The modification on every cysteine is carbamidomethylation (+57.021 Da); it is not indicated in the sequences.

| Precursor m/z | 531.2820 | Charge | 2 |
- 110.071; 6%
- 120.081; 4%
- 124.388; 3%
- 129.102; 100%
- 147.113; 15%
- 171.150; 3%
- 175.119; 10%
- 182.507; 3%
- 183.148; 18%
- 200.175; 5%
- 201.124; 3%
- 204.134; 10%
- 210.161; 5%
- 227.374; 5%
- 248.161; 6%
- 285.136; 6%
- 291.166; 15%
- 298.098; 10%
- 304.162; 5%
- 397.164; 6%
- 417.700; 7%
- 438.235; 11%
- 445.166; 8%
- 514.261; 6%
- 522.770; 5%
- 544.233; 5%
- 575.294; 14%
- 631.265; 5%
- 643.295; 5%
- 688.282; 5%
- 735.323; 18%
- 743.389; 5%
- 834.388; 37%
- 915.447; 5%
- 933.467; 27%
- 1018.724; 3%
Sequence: KVVCHFSGK
Est. probability: 0.99
Modified residues: only the fixed ones
Theoretical neutral mass: 1060.5488 Da
Precursor error: +0.6 ppm
Intensity explained: 79%
Bond coverage: 8 of 8
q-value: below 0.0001
Source protein: Cysteine-rich motor neuron 1 protein (CRIM1, Q9NZV1)
Position in protein: 816-824
Precursor neutral mass: 1060.549 Da
Order not shown by the fragments: none
Explained peaks: 110.071 (imm H), 120.081 (imm F), 129.102 (y1-H2O), 147.113 (y1), 200.175 (a2), 204.134 (y2), 210.161 (b2-H2O), 285.136 (int. HF), 291.166 (y3), 298.098 (int. CH), 397.164 (int. VCH), 417.700 (y7 2+), 438.235 (y4), 445.166 (int. CHF), 522.770 (parent-NH3 2+), 544.233 (int. VCHF), 575.294 (y5), 735.323 (y6), 834.388 (y7), 915.447 (b8), 933.467 (y8)

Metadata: Sample: Homo sapiens. The sample: strain: ARPE-19; material: late endosomes; genotype: wild type. The proteins underwent trypsin digestion. Mass spectrometer used: Q Exactive HF.